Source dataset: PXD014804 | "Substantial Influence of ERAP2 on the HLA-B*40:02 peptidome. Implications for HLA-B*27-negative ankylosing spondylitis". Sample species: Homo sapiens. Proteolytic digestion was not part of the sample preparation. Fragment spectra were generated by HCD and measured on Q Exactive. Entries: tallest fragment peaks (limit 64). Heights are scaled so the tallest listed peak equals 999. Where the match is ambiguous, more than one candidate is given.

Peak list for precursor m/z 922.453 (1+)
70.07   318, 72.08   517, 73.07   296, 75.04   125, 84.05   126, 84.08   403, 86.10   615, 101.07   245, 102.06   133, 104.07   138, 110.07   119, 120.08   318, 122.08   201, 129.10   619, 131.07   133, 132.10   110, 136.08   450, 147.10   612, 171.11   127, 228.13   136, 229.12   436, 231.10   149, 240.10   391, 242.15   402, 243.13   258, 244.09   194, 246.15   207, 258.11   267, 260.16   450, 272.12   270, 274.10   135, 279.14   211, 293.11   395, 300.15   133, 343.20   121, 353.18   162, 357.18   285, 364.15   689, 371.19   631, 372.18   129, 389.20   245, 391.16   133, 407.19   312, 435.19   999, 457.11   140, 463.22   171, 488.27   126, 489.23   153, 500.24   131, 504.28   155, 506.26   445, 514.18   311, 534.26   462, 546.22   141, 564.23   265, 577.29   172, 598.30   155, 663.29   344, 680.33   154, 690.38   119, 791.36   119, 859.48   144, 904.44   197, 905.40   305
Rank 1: YEAAVEQL (confidence 70%) or AYEAVEQL (confidence 25%)
Another sequence also explains some of the peaks.
Fragment ions (first sequence):
70.07   318 (unknown), 72.08   517 (imm(V)), 73.07   296 (unknown), 75.04   125 (unknown), 84.05   126 (imm(E-H2O)), 84.08   403 (unknown), 86.10   615 (imm(L/I)), 101.07   245 (imm(Q)), 102.06   133 (imm(E)), 104.07   138 (unknown), 110.07   119 (unknown), 120.08   318 (unknown), 122.08   201 (unknown), 129.10   619 (unknown), 131.07   133 (unknown), 132.10   110 (y1+), 136.08   450 (imm(Y)), 147.10   612 (unknown), 171.11   127 (unknown), 228.13   136 (unknown), 229.12   436 (unknown), 231.10   149 (unknown), 240.10   391 (unknown), 242.15   402 (y2-H2O+), 243.13   258 (unknown), 244.09   194 (unknown), 246.15   207 (unknown), 258.11   267 (unknown), 260.16   450 (y2+), 272.12   270 (EAA internal), 274.10   135 (unknown), 279.14   211 (unknown), 293.11   395 (b2+), 300.15   133 (AVE internal), 343.20   121 (unknown), 353.18   162 (unknown), 357.18   285 (VEQ internal), 364.15   689 (b3+), 371.19   631 (y3-H2O+), 372.18   129 (unknown), 389.20   245 (y3+), 391.16   133 (unknown), 407.19   312 (a4+), 435.19   999 (b4+), 457.11   140 (unknown), 463.22   171 (unknown), 488.27   126 (y4+), 489.23   153 (unknown), 500.24   131 (unknown), 504.28   155 (unknown), 506.26   445 (a5+), 514.18   311 (unknown), 534.26   462 (b5+), 546.22   141 (unknown), 564.23   265 (unknown), 577.29   172 (unknown), 598.30   155 (unknown), 663.29   344 (b6+), 680.33   154 (unknown), 690.38   119 (unknown), 791.36   119 (b7+), 859.48   144 (unknown), 904.44   197 (precursor-H2O+), 905.40   305 (unknown)